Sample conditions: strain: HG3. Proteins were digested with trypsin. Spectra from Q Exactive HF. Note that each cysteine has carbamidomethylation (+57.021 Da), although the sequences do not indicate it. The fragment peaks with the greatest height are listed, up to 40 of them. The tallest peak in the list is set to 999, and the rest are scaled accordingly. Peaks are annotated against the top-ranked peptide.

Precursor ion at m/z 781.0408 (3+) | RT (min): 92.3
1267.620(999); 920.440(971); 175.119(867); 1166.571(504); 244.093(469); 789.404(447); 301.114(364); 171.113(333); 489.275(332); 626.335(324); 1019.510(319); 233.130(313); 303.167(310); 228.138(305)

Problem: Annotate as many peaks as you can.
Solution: {"1267.620": "y10", "920.440": "y7", "175.119": "y1", "1166.571": "y9", "244.093": "internal DQ", "789.404": "y6", "301.114": "internal GDQ", "171.113": "b2", "489.275": "y4", "626.335": "y5", "1019.510": "y8"}

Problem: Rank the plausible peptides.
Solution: IGDQVDPYWTFVMYHNSLR
Match confidence: almost certain

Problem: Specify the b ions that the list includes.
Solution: b2.

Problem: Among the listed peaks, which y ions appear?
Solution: y1, y4, y5, y6, y7, y8, y9 and y10.

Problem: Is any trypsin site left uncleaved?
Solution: There are none.

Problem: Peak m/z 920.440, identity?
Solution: Ion y7 is the peak at m/z 920.440: the last 7 residues (MYHNSLR), charge 1+.